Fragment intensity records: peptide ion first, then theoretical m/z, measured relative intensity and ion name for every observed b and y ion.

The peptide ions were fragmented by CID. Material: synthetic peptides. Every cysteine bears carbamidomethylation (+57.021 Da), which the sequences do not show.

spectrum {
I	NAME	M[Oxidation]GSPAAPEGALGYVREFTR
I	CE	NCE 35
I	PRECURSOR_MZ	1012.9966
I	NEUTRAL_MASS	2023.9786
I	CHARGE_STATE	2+
| m/z | I(rel) | label |
| ----- | ----- | ----- |
| 389.149 | 22 | b4 |
| 423.235 | 172 | y3 |
| 460.186 | 40 | b5 |
| 531.223 | 100 | b6 |
| 552.278 | 155 | y4 |
| 606.330 | 49 | y10 2+ |
| 628.276 | 23 | b7 |
| 634.841 | 999 | y11 2+ |
| 699.362 | 57 | y12 2+ |
| 708.379 | 64 | y5 |
| 737.361 | 28 | b15 2+ |
| 747.889 | 446 | y13 2+ |
| 757.319 | 237 | b8 |
| 783.407 | 280 | y14 2+ |
| 801.883 | 19 | b16 2+ |
| 807.447 | 70 | y6 |
| 814.340 | 47 | b9 |
| 818.926 | 31 | y15 2+ |
| 867.452 | 804 | y16 2+ |
| 875.417 | 37 | b17 2+ |
| 885.377 | 95 | b10 |
| 910.968 | 273 | y17 2+ |
| 925.941 | 95 | b18 2+ |
| 939.479 | 175 | y18 2+ |
| 970.510 | 193 | y7 |
| 998.461 | 320 | b11 |
| 1027.532 | 86 | y8 |
| 1055.483 | 36 | b12 |
| 1140.616 | 57 | y9 |
| 1211.653 | 68 | y10 |
| 1218.546 | 11 | b13 |
| 1268.675 | 804 | y11 |
| 1317.614 | 30 | b14 |
| 1397.717 | 47 | y12 |
| 1473.715 | 53 | b15 |
| 1494.770 | 154 | y13 |
| 1565.807 | 60 | y14 |
| 1602.758 | 130 | b16 |
| 1636.844 | 4 | y15 |
| 1733.897 | 21 | y16 |
| 1749.827 | 34 | b17 |
| 1820.929 | 3 | y17 |
| 1850.874 | 111 | b18 |
| 1877.950 | 4 | y18 |
}

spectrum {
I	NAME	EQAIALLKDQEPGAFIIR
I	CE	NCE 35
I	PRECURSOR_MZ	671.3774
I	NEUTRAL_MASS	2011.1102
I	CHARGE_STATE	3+
| m/z | I(rel) | label |
| ----- | ----- | ----- |
| 201.147 | 2 | y3 2+ |
| 258.108 | 37 | b2 |
| 274.681 | 1 | y4 2+ |
| 288.203 | 29 | y2 |
| 310.200 | 6 | y5 2+ |
| 329.146 | 32 | b3 |
| 387.237 | 999 | y7 2+ |
| 401.287 | 57 | y3 |
| 442.230 | 54 | b4 |
| 451.758 | 25 | y8 2+ |
| 491.782 | 12 | b9 2+ |
| 513.267 | 29 | b5 |
| 515.788 | 22 | y9 2+ |
| 548.355 | 123 | y4 |
| 573.301 | 32 | y10 2+ |
| 619.393 | 67 | y5 |
| 620.333 | 258 | b11 2+ |
| 626.351 | 39 | b6 |
| 637.349 | 256 | y11 2+ |
| 676.414 | 70 | y6 |
| 693.891 | 544 | y12 2+ |
| 697.370 | 4 | b13 2+ |
| 732.888 | 25 | b14 2+ |
| 739.435 | 47 | b7 |
| 750.433 | 359 | y13 2+ |
| 773.467 | 896 | y7 |
| 785.951 | 959 | y14 2+ |
| 806.422 | 4 | b15 2+ |
| 842.493 | 157 | y15 2+ |
| 862.965 | 8 | b16 2+ |
| 867.530 | 9 | b8 |
| 878.012 | 363 | y16 2+ |
| 902.509 | 63 | y8 |
| 919.507 | 11 | b17 2+ |
| 942.041 | 9 | y17 2+ |
| 982.557 | 18 | b9 |
| 1030.568 | 3 | y9 |
| 1110.615 | 12 | b10 |
| 1145.595 | 10 | y10 |
| 1239.658 | 79 | b11 |
}

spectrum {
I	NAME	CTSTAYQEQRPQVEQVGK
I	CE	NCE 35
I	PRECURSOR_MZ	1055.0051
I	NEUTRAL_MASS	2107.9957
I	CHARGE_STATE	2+
| m/z | I(rel) | label |
| ----- | ----- | ----- |
| 303.203 | 17 | y3 |
| 349.118 | 8 | b3 |
| 431.261 | 79 | y4 |
| 450.165 | 4 | b4 |
| 521.202 | 25 | b5 |
| 560.304 | 179 | y5 |
| 613.267 | 10 | b10 2+ |
| 649.347 | 14 | y11 2+ |
| 659.372 | 57 | y6 |
| 661.793 | 17 | b11 2+ |
| 684.266 | 19 | b6 |
| 713.376 | 18 | y12 2+ |
| 725.823 | 26 | b12 2+ |
| 775.357 | 54 | b13 2+ |
| 787.431 | 19 | y7 |
| 794.908 | 186 | y13 2+ |
| 812.324 | 48 | b7 |
| 830.426 | 141 | y14 2+ |
| 839.878 | 56 | b14 2+ |
| 880.950 | 203 | y15 2+ |
| 884.484 | 715 | y8 |
| 903.907 | 166 | b15 2+ |
| 924.466 | 265 | y16 2+ |
| 941.367 | 87 | b8 |
| 953.442 | 184 | b16 2+ |
| 974.990 | 64 | y17 2+ |
| 981.952 | 64 | b17 2+ |
| 1040.585 | 422 | y9 |
| 1069.426 | 28 | b9 |
| 1168.643 | 455 | y10 |
| 1225.527 | 999 | b10 |
| 1297.686 | 460 | y11 |
| 1322.579 | 18 | b11 |
| 1425.745 | 276 | y12 |
| 1450.638 | 152 | b12 |
| 1549.706 | 393 | b13 |
| 1588.808 | 327 | y13 |
| 1659.845 | 89 | y14 |
| 1678.749 | 447 | b14 |
| 1760.893 | 11 | y15 |
| 1806.807 | 213 | b15 |
| 1847.925 | 20 | y16 |
| 1905.876 | 166 | b16 |
| 1962.897 | 26 | b17 |
}

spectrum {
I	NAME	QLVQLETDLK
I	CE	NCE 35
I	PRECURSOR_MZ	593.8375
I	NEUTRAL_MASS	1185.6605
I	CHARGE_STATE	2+
| m/z | I(rel) | label |
| ----- | ----- | ----- |
| 242.150 | 179 | b2 |
| 260.197 | 360 | y2 |
| 303.161 | 4 | y5 2+ |
| 341.218 | 200 | b3 |
| 359.703 | 8 | y6 2+ |
| 375.224 | 128 | y3 |
| 423.732 | 271 | y7 2+ |
| 469.277 | 38 | b4 |
| 473.266 | 368 | y8 2+ |
| 476.271 | 623 | y4 |
| 529.808 | 47 | y9 2+ |
| 582.361 | 40 | b5 |
| 605.314 | 889 | y5 |
| 711.404 | 56 | b6 |
| 718.398 | 999 | y6 |
| 812.451 | 29 | b7 |
| 846.457 | 751 | y7 |
| 927.478 | 180 | b8 |
| 945.525 | 587 | y8 |
| 1040.562 | 68 | b9 |
| 1058.609 | 39 | y9 |
}

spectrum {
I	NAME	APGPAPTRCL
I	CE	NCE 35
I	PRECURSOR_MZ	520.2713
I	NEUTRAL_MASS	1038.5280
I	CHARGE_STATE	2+
| m/z | I(rel) | label |
| ----- | ----- | ----- |
| 169.097 | 52 | b2 |
| 226.119 | 136 | b3 |
| 292.133 | 31 | y2 |
| 323.171 | 164 | b4 |
| 323.671 | 164 | y5 2+ |
| 359.189 | 43 | y6 2+ |
| 374.709 | 8 | b8 2+ |
| 394.208 | 139 | b5 |
| 407.716 | 222 | y7 2+ |
| 436.226 | 505 | y8 2+ |
| 448.234 | 29 | y3 |
| 454.724 | 93 | b9 2+ |
| 484.753 | 999 | y9 2+ |
| 491.261 | 8 | b6 |
| 549.281 | 26 | y4 |
| 592.309 | 8 | b7 |
| 646.334 | 796 | y5 |
| 717.371 | 111 | y6 |
| 748.410 | 25 | b8 |
| 814.424 | 148 | y7 |
| 871.445 | 318 | y8 |
| 908.441 | 6 | b9 |
| 968.498 | 6 | y9 |
}

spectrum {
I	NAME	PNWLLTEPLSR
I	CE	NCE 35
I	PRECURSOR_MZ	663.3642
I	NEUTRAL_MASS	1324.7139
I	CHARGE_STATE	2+
| m/z | I(rel) | label |
| ----- | ----- | ----- |
| 212.103 | 143 | b2 |
| 262.151 | 27 | y2 |
| 301.169 | 10 | y5 2+ |
| 351.693 | 2 | y6 2+ |
| 375.235 | 11 | y3 |
| 398.182 | 391 | b3 |
| 472.288 | 534 | y4 |
| 511.266 | 291 | b4 |
| 557.816 | 32 | y9 2+ |
| 601.330 | 345 | y5 |
| 614.838 | 35 | y10 2+ |
| 624.350 | 354 | b5 |
| 702.378 | 987 | y6 |
| 725.398 | 112 | b6 |
| 815.462 | 999 | y7 |
| 854.441 | 179 | b7 |
| 928.546 | 480 | y8 |
| 951.493 | 18 | b8 |
| 1064.578 | 28 | b9 |
| 1114.625 | 340 | y9 |
| 1151.609 | 23 | b10 |
| 1228.668 | 37 | y10 |
}

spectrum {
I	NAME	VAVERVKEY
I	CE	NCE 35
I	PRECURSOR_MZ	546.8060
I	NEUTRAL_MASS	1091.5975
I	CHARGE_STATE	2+
| m/z | I(rel) | label |
| ----- | ----- | ----- |
| 171.113 | 60 | b2 |
| 182.081 | 44 | y1 |
| 270.181 | 38 | b3 |
| 278.166 | 1 | b5 2+ |
| 311.124 | 37 | y2 |
| 327.700 | 2 | b6 2+ |
| 347.698 | 6 | y5 2+ |
| 391.748 | 43 | b7 2+ |
| 399.224 | 19 | b4 |
| 412.219 | 20 | y6 2+ |
| 439.219 | 85 | y3 |
| 456.269 | 999 | b8 2+ |
| 461.753 | 505 | y7 2+ |
| 497.272 | 354 | y8 2+ |
| 538.287 | 167 | y4 |
| 555.325 | 58 | b5 |
| 654.393 | 124 | b6 |
| 694.388 | 103 | y5 |
| 782.488 | 559 | b7 |
| 823.431 | 173 | y6 |
| 911.531 | 44 | b8 |
| 922.499 | 254 | y7 |
| 993.536 | 46 | y8 |
}

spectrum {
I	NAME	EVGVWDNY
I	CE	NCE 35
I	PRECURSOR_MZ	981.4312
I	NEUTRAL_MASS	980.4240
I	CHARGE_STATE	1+
| m/z | I(rel) | label |
| ----- | ----- | ----- |
| 286.140 | 13 | b3 |
| 296.124 | 55 | y2 |
| 385.208 | 77 | b4 |
| 411.151 | 43 | y3 |
| 571.287 | 291 | b5 |
| 597.230 | 999 | y4 |
| 686.314 | 236 | b6 |
| 696.299 | 75 | y5 |
| 753.320 | 260 | y6 |
| 800.357 | 257 | b7 |
| 852.389 | 25 | y7 |
}

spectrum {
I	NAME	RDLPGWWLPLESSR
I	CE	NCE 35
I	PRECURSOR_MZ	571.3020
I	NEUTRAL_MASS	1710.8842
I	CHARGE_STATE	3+
| m/z | I(rel) | label |
| ----- | ----- | ----- |
| 175.095 | 3 | y3 2+ |
| 175.119 | 3 | y1 |
| 193.113 | 1 | b3 2+ |
| 262.151 | 10 | y2 |
| 270.150 | 1 | b5 2+ |
| 272.135 | 7 | b2 |
| 296.158 | 1 | y5 2+ |
| 344.685 | 403 | y6 2+ |
| 349.183 | 45 | y3 |
| 363.190 | 44 | b6 2+ |
| 385.219 | 22 | b3 |
| 401.227 | 133 | y7 2+ |
| 456.230 | 309 | b7 2+ |
| 478.226 | 77 | y4 |
| 482.272 | 3 | b4 |
| 494.267 | 35 | y8 2+ |
| 512.772 | 730 | b8 2+ |
| 539.294 | 23 | b5 |
| 561.298 | 41 | b9 2+ |
| 587.306 | 4 | y9 2+ |
| 591.310 | 37 | y5 |
| 615.817 | 1 | y10 2+ |
| 617.840 | 38 | b10 2+ |
| 664.343 | 4 | y11 2+ |
| 682.362 | 27 | b11 2+ |
| 688.362 | 999 | y6 |
| 720.885 | 1 | y12 2+ |
| 725.373 | 107 | b6 |
| 769.394 | 10 | b13 2+ |
| 801.446 | 82 | y7 |
| 911.452 | 223 | b7 |
| 987.526 | 22 | y8 |
| 1024.536 | 157 | b8 |
| 1230.627 | 1 | y10 |
| 1450.748 | 1 | b12 |
}

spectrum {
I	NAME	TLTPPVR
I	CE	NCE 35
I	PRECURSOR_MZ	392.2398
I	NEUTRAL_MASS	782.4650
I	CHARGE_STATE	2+
| m/z | I(rel) | label |
| ----- | ----- | ----- |
| 175.119 | 78 | y1 |
| 215.139 | 472 | b2 |
| 274.187 | 20 | y2 |
| 285.174 | 180 | y5 2+ |
| 316.187 | 223 | b3 |
| 371.240 | 24 | y3 |
| 413.239 | 1 | b4 |
| 468.293 | 438 | y4 |
| 510.292 | 48 | b5 |
| 569.341 | 999 | y5 |
| 609.361 | 54 | b6 |
| 682.425 | 1 | y6 |
}

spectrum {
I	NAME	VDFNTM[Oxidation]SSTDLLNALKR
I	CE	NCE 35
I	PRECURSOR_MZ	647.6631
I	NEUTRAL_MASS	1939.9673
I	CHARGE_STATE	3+
| m/z | I(rel) | label |
| ----- | ----- | ----- |
| 215.103 | 57 | b2 |
| 244.171 | 2 | y4 2+ |
| 301.193 | 3 | y5 2+ |
| 303.214 | 3 | y2 |
| 357.735 | 4 | y6 2+ |
| 362.171 | 27 | b3 |
| 414.277 | 18 | y7 2+ |
| 416.298 | 6 | y3 |
| 471.790 | 2 | y8 2+ |
| 476.214 | 22 | b4 |
| 487.335 | 7 | y4 |
| 522.314 | 11 | y9 2+ |
| 565.830 | 28 | y10 2+ |
| 601.378 | 19 | y5 |
| 609.346 | 235 | y11 2+ |
| 682.864 | 120 | y12 2+ |
| 714.462 | 10 | y6 |
| 724.297 | 52 | b6 |
| 733.388 | 400 | y13 2+ |
| 790.409 | 468 | y14 2+ |
| 811.329 | 3 | b7 |
| 827.546 | 11 | y7 |
| 863.943 | 999 | y15 2+ |
| 898.361 | 2 | b8 |
| 921.457 | 369 | y16 2+ |
| 942.573 | 4 | y8 |
| 999.409 | 1 | b9 |
| 1043.621 | 2 | y9 |
| 1114.436 | 3 | b10 |
| 1130.653 | 1 | y10 |
| 1217.685 | 1 | y11 |
| 1227.520 | 1 | b11 |
| 1340.604 | 1 | b12 |
| 1364.720 | 1 | y12 |
| 1525.684 | 1 | b14 |
}